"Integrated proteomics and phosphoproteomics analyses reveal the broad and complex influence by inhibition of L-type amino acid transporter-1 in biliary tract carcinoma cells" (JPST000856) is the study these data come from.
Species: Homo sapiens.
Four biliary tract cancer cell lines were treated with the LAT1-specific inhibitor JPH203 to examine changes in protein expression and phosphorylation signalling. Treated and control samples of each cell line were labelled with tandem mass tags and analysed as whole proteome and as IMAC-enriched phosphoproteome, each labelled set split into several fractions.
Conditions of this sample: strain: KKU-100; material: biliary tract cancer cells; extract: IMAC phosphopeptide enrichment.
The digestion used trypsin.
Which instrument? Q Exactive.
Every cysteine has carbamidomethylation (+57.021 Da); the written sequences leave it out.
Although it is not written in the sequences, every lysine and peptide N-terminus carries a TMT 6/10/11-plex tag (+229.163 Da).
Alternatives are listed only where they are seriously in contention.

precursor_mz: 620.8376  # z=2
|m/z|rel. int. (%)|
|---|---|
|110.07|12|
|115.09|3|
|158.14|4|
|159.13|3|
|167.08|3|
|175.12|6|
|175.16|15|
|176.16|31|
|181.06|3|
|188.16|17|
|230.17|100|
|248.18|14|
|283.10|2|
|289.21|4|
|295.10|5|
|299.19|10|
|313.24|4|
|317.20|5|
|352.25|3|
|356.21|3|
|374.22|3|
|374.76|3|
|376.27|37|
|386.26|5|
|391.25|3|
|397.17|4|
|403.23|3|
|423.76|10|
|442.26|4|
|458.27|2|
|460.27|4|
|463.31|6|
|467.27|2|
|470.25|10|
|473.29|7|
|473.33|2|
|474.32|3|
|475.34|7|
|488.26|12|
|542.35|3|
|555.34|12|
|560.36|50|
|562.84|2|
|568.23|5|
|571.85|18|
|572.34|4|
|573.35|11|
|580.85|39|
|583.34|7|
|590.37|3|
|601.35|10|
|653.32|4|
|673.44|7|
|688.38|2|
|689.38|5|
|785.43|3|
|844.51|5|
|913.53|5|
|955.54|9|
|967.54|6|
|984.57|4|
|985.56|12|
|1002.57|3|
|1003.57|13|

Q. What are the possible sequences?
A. S(ph)GNLPSK [almost certain]

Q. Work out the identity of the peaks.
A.
mz,ion
230.17,whole tag
356.21,b2-H3PO4
376.27,y1
397.17,b1
463.31,y2
470.25,b3-H3PO4
542.35,y3-H2O
560.36,y3
568.23,b3
571.85,precursor-H3PO4++
583.34,b4-H3PO4
673.44,y4
844.51,y6

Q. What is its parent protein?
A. Proliferation marker protein Ki-67 (MKI67, P46013), residues 621 to 627.

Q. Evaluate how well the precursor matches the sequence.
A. The expected m/z is 620.8388, making the error -1.9 ppm.

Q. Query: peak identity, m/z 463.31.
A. m/z 463.31: y2, the last 2 residues (SK), charge 1+.